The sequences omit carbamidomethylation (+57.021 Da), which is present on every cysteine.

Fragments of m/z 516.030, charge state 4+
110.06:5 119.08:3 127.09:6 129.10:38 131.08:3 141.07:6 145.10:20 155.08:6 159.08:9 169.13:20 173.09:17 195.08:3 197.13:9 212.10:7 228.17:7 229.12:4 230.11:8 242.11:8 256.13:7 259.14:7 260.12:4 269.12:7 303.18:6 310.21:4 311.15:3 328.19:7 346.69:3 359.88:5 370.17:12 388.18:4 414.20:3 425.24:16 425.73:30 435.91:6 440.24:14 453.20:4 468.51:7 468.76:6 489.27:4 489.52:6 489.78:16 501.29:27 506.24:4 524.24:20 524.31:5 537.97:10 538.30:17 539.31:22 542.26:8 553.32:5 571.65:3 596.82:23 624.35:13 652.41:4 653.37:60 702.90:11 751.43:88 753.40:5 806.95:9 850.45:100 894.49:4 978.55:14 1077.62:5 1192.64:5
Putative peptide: ATTGTQPVLDVKPEAIHQR
ID confidence: 99%
Modified residues: none | Elemental formula: C89H149N27O29 | Intensity explained: 79% | Backbone bonds with an ion: 14 of 18 | Protein: Fructose-1,6-bisphosphatase isozyme 2 (FBP2, O00757) | Residues: 296-314 | Organism: Homo sapiens | Precursor neutral mass: 2060.091 Da
Identified fragments:
110.06 5 none
119.08 3 none
127.09 6 none
129.10 38 none
131.08 3 int(TG-CO)
141.07 6 int(TG-H2O)
145.10 20 a2+
155.08 6 b2-H2O+
159.08 9 int(TG)
169.13 20 int(PV-CO)
173.09 17 b2+
195.08 3 none
197.13 9 int(PV)
212.10 7 int(TQ-H2O)
228.17 7 int(VK)
229.12 4 int(LD)
230.11 8 int(TQ)
242.11 8 int(TTG-H2O)
256.13 7 b3-H2O+
259.14 7 none
260.12 4 int(TTG)
269.12 7 none
303.18 6 y2+
310.21 4 int(PVL)
311.15 3 none
328.19 7 int(VLD)
346.69 3 none
359.88 5 y9+++
370.17 12 none
388.18 4 int(TGTQ)
414.20 3 b5-H2O+
425.24 16 int(PVLD)
425.73 30 y7++
435.91 6 y11+++
440.24 14 y3+
453.20 4 none
468.51 7 none
468.76 6 none
489.27 4 none
489.52 6 none
489.78 16 y8++
501.29 27 y13+++
506.24 4 none
524.24 20 none
524.31 5 int(PVLDV)
537.97 10 none
538.30 17 none
539.31 22 y9++
542.26 8 b6-H2O+
553.32 5 y4+
571.65 3 none
596.82 23 y10++
624.35 13 y5+
652.41 4 int(PVLDVK)
653.37 60 y11++
702.90 11 y12++
751.43 88 y13++
753.40 5 y6+
806.95 9 y14-NH3++
850.45 100 y7+
894.49 4 y16++
978.55 14 y8+
1077.62 5 y9+
1192.64 5 y10+

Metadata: The specimen is from Homo sapiens. The peptide ions were fragmented by HCD.